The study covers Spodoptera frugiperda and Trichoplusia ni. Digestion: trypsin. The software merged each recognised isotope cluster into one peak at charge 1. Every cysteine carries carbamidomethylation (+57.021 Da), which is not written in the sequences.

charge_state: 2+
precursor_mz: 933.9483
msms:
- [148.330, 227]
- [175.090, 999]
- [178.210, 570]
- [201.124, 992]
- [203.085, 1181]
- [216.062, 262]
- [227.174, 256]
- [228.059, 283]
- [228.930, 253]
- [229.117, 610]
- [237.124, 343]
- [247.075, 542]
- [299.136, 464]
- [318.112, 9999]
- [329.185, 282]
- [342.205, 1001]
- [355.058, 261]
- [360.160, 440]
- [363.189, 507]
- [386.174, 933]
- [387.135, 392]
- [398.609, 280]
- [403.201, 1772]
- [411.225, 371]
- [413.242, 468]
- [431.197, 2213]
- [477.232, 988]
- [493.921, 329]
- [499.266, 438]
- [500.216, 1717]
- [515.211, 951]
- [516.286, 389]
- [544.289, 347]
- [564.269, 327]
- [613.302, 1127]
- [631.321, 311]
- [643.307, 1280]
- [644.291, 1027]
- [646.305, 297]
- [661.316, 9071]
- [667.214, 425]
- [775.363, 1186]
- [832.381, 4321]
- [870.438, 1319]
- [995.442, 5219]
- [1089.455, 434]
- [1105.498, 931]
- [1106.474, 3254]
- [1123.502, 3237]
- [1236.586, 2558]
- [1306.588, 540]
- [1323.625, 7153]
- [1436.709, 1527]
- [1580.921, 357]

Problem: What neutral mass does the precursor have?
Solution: Applying (m/z − 1.00728) × 2 yields 1865.882 Da.

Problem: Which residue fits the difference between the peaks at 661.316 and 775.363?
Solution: That is a gap of 114.047, so it matches asparagine (N) (residue mass 114.043).

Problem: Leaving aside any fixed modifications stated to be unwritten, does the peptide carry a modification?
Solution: No modification to report.

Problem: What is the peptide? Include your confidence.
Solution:
#1 AMDLLSIQYGNPSNSEK | 99%

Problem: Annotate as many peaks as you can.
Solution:
363.189	y(3)
477.232	y(4)
564.269	y(5)
661.316	y(6)
775.363	y(7)
832.381	y(8)
995.442	y(9)
1123.502	y(10)
1236.586	y(11)
1323.625	y(12)
1436.709	y(13)
203.085	b(2)
318.112	b(3)
431.197	b(4)
544.289	b(5)
631.321	b(6)
643.307	y(6)-H2O
644.291	y(6)-NH3
1105.498	y(10)-H2O
1106.474	y(10)-NH3
1306.588	y(12)-NH3
613.302	b(6)-H2O
175.090	a(2)
403.201	a(4)
516.286	a(5)
201.124	internal LS
227.174	internal LL
229.117	internal DL
247.075	internal MD
299.136	internal NPS
329.185	internal SIQ
342.205	internal DLL
360.160	internal MDL
515.211	internal PSNSE

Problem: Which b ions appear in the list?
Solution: b2, b3, b4, b5 and b6.

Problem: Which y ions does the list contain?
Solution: y3, y4, y5, y6, y7, y8, y9, y10, y11, y12 and y13.

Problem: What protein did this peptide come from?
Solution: Guanine nucleotide-binding protein subunit alpha (LOC113500847, A0A7E5WA38, Trichoplusia ni), residues 87 to 103.

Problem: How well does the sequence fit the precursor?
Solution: The m/z should be 933.9487 in theory, so the error is -0.5 ppm.